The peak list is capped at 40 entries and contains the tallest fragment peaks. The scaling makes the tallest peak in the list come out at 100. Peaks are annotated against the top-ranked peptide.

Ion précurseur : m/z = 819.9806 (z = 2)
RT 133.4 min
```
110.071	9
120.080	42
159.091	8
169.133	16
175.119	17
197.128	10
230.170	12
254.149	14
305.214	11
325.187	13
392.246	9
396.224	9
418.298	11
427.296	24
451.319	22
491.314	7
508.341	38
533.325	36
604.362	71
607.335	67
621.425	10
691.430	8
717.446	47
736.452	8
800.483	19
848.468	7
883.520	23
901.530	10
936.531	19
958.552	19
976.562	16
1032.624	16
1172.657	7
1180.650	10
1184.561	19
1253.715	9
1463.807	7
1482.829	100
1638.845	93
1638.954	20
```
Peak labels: imm F 120.080, imm W 159.091, y1 175.119, intact tag 305.214, b1 392.246, b2 491.314, y4 607.335, b4 691.430, b7 1032.624, parent 1638.954
Proposed peptides:
- [+304.2071]-SVLSILDWFVR: high
Molecular formula: C72[13C]7H124N16[15N]2O19 | Theoretical neutral mass: 1637.9466 Da | Error: +0.0 ppm | Share of listed intensity explained: 23% | Organism: Mus musculus | Stretches of unproven order: L3-S4, I5-D7, W8-V10

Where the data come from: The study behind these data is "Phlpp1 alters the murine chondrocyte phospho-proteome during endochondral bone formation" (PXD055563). The sample was sourced from Mus musculus. Recorded for this sample: material: chondrocytes; extract: total protein (unenriched); fraction: 10. Protease: trypsin. Spectra were acquired on Orbitrap Fusion Lumos.